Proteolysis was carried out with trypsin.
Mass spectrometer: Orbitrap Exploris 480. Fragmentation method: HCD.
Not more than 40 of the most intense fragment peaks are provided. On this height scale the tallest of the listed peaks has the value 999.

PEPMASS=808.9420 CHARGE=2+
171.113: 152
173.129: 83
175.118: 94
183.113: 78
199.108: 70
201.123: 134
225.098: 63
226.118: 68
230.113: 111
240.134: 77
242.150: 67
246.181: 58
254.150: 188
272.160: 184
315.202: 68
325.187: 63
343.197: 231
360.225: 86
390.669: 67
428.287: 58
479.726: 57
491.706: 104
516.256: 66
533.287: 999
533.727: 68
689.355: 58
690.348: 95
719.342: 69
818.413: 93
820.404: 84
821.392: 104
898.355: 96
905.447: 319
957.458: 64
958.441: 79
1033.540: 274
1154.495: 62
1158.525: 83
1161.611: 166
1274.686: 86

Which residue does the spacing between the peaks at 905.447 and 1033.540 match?
Observed difference: 128.093. Matching residue: lysine (K). Residue mass: 128.095.

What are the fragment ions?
{"175.118": "y1+", "533.287": "y4+", "719.342": "y6+", "818.413": "y7+", "905.447": "y8+", "1033.540": "y9+", "1274.686": "y11+", "201.123": "b2+", "272.160": "b3+", "343.197": "b4+", "516.256": "y4-NH3+", "183.113": "b2-H2O+", "254.150": "b3-H2O+", "325.187": "b4-H2O+", "173.129": "a2+", "315.202": "a4+", "171.113": "VA internal", "230.113": "SAA internal", "242.150": "LQ internal"}

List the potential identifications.
LSAALQKSVADPNFR (prob. 99%)

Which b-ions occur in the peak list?
b2, b3 and b4.